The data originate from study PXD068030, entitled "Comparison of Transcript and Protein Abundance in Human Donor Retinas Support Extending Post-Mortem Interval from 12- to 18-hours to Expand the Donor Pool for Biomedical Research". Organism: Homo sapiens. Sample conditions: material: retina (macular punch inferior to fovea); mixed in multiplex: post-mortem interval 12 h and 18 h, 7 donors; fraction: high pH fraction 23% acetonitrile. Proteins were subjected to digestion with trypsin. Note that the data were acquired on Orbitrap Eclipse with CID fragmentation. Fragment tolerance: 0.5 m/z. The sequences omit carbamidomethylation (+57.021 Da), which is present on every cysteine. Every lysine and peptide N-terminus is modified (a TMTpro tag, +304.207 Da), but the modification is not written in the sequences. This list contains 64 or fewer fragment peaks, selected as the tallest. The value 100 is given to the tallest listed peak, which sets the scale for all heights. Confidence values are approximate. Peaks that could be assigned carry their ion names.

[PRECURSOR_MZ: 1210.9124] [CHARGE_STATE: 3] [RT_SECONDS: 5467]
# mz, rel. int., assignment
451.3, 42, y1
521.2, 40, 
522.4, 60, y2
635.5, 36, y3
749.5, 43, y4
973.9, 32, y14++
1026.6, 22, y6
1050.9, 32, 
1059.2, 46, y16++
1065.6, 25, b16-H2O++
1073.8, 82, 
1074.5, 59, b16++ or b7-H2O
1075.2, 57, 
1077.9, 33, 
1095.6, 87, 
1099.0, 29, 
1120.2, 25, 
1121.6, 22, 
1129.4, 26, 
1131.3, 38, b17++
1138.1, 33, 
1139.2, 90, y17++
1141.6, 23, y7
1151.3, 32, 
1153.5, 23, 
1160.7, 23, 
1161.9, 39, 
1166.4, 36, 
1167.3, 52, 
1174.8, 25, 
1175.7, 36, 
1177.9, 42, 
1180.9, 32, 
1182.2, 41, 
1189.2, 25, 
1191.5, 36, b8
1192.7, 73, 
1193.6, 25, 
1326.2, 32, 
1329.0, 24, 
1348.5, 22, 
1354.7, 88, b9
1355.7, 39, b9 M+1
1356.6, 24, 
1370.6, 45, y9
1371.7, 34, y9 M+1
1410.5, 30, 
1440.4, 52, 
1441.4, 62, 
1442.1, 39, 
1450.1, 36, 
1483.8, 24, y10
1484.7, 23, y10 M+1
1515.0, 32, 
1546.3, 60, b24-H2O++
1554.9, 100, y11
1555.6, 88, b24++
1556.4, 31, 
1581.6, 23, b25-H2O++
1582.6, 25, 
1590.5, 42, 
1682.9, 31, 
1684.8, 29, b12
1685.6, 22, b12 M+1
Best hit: TLDPDDMVYCGIYDNALDNDNYNLAK (secure)
Chemical formula: C145[13C]14H242N34[15N]4O54S2; Calculated mass: 3629.7151 Da; Precursor error: +0.1 ppm; Cleavages seen: 13 of 25; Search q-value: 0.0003; Taxon: Homo sapiens; Order not fixed by the main ion series: T1-V8, G11-I12, Y13-N15, D18-N19, N21-Y22